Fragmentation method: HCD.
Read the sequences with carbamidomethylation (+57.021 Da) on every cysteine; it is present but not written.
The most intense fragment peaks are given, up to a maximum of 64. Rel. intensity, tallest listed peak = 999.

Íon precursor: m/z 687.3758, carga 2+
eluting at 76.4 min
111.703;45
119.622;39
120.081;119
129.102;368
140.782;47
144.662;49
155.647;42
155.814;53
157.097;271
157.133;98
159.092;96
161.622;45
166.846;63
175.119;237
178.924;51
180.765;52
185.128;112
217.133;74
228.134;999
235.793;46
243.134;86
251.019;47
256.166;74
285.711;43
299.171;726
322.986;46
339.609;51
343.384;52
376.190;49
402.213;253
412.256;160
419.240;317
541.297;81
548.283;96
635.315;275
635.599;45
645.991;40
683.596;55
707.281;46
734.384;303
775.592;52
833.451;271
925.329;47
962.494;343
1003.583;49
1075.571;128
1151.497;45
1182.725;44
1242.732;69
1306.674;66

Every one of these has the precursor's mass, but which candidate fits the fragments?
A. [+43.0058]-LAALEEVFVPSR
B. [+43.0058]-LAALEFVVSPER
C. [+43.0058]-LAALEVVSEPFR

[+43.0058]-LAALEVVSEPFR, labeled C. Matched b and y ions stand at 9 for A, 9 for B and 13 for C.

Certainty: 0.99
Annotated peaks: y_1 (175.119) | y_3 (419.240) | y_4 (548.283) | y_5 (635.315) | y_6 (734.384) | y_7 (833.451) | y_8 (962.494) | y_9 (1075.571) | b_1 (157.097) | b_2 (228.134) | b_3 (299.171) | b_4 (412.256) | b_5 (541.297) | y_3-NH3 (402.213) | a_1 (129.102) | internal-AL-CO (157.133) | internal-AL (185.128) | internal-LE (243.134) | internal-AAL (256.166) | imm(F) (120.081)